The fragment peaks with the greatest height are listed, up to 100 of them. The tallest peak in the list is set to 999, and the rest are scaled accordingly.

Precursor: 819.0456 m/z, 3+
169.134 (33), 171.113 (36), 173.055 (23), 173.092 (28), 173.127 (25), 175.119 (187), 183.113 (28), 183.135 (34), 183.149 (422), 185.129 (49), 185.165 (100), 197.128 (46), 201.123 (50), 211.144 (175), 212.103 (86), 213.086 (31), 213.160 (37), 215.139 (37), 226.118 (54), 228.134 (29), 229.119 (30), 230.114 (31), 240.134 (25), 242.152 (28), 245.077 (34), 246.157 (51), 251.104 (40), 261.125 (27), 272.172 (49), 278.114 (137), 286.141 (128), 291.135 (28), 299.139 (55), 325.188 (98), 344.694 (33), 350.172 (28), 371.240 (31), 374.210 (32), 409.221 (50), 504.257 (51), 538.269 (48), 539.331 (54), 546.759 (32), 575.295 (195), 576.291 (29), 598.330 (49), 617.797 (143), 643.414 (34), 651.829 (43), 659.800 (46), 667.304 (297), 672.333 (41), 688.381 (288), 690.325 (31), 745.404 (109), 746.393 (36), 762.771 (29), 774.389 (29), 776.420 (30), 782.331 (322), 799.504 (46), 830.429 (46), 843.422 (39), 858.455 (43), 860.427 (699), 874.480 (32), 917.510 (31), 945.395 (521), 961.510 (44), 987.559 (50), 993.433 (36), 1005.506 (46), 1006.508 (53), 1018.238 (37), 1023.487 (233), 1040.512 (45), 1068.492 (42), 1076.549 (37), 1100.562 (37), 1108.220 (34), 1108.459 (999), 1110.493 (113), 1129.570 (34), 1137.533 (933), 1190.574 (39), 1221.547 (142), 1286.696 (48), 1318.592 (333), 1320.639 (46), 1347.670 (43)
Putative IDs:
1. RFAEAIGDYNPIYYDEEYAR	99%
PTMs: none | Share of listed intensity explained: 76% | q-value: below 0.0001 | From protein: MaoC domain protein (MXAN_4673, Q1D3D4) | Protein's organism: Myxococcus xanthus | Order taken from the database: R1-E4
Annotated peaks:
175.119  y1
246.157  y2
409.221  y3
538.269  y4
667.304  y5
782.331  y6
945.395  y7
1108.459  y8
1221.547  y9
1318.592  y10
659.800  y10++
504.257  b4
575.295  b5
688.381  b6
344.694  b6++
745.404  b7
860.427  b8
1023.487  b9
1137.533  b10
617.797  b11++
1347.670  b12
261.125  y4-NH3++
171.113  internal IG
173.055  internal GD
183.149  internal PI-CO
185.129  internal AI
211.144  internal PI
212.103  internal NP
242.152  internal AIG
245.077  internal DE
278.114  internal YN
286.141  internal IGD
325.188  internal NPI
374.210  internal PIY

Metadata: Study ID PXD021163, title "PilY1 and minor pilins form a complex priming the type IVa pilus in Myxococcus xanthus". Sample source (organism): Myxococcus xanthus DK 1622. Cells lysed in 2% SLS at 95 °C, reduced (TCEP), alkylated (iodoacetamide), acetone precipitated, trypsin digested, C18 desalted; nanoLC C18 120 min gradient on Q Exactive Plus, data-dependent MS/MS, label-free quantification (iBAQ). Sample conditions: strain: DK1622 derivative. Digestion protease: trypsin.